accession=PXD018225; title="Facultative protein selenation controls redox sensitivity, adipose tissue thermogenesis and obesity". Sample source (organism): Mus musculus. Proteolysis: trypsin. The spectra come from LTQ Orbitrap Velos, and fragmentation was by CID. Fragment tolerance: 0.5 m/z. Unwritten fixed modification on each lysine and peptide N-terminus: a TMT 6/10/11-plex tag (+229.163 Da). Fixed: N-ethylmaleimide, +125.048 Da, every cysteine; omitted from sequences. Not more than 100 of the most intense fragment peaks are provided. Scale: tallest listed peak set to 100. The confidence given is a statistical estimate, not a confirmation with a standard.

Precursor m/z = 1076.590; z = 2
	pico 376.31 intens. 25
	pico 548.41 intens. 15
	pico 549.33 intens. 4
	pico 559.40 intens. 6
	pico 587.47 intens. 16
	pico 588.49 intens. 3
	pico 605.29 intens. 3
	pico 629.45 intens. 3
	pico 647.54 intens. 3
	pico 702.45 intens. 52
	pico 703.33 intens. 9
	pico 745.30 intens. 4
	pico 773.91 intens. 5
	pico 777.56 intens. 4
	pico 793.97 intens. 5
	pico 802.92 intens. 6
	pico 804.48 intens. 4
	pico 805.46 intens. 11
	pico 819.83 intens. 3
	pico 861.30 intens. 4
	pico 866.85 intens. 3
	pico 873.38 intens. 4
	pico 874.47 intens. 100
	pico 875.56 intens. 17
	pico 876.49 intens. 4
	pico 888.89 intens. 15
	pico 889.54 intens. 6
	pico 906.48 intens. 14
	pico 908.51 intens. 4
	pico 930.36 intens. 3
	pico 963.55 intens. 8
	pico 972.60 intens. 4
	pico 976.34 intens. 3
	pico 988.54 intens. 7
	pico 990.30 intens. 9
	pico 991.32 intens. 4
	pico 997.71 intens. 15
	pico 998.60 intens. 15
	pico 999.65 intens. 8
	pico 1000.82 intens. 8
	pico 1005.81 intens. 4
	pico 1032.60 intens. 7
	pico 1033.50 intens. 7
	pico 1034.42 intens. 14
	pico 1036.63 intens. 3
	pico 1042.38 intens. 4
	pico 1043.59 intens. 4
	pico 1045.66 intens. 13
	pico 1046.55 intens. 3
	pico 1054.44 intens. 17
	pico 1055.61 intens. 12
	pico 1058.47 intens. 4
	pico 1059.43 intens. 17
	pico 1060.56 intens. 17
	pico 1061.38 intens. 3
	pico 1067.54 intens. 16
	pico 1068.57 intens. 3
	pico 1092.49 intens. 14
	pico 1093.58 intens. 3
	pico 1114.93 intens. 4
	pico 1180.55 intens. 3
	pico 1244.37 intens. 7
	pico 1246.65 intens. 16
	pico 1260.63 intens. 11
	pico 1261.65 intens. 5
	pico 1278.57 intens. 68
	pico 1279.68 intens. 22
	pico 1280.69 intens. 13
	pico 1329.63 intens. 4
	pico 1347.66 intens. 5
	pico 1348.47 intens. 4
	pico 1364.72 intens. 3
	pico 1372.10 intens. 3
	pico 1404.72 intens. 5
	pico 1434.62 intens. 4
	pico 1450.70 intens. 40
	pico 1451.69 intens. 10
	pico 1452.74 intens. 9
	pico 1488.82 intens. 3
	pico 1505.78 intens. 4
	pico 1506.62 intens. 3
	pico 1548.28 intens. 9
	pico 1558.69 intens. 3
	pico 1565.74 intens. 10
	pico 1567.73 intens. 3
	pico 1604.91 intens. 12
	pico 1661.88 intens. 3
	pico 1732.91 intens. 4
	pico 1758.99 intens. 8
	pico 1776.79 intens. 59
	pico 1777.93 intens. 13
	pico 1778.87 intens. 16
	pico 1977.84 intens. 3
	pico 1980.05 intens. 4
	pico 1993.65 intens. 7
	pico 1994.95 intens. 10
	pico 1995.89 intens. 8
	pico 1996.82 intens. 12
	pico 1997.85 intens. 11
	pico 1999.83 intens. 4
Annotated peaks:
* 376.31 = y1 +K
* 548.41 = y3 +GD
* 805.46 = y6 +GTV
* 906.48 = y7 +T
* 1092.49 = y8 +W
* 1278.57 = y9 +W
* 1450.70 = y11 +GD
* 1565.74 = y12 +D
* 587.47 = b1 +K
* 702.45 = b2 +D
* 874.47 = b4 +GD
* 1060.56 = b5 +W
* 1246.65 = b6 +W
* 1347.66 = b7 +T
* 1404.72 = b8 +G
* 1505.78 = b9 +T
* 1604.91 = b10 +V
* 1661.88 = b11 +G
* 1776.79 = b12 +D
* 888.89 = b12++
* 629.45 = y4-H2O
* 889.54 = y7-NH3
* 1260.63 = y9-H2O
* 1043.59 = b5-NH3
* 1329.63 = b7-H2O
* 1488.82 = b9-NH3
* 1758.99 = b12-H2O
* 559.40 = a1
* 1032.60 = a5
* 1067.54 = parent-H2O++
* 549.33 = y3 iso1
* 588.49 = b1 iso1
* 703.33 = b2 iso1
* 875.56 = b4 iso1
* 1061.38 = b5 iso1
* 1093.58 = y8 iso1
* 1279.68 = y9 iso1
* 1348.47 = b7 iso1
* 1451.69 = y11 iso1
* 1506.62 = b9 iso1
* 1777.93 = b12 iso1
Suggested sequence: KDGDWWTGTVGDK (prob. 0.99)
Elemental formula: C89[13C]12H153N20[15N]3O28
Calculated monoisotopic mass: 2151.1569 Da
Share of listed intensity explained: 63%
Backbone bonds with an ion: 11 of 12
Species: Mus musculus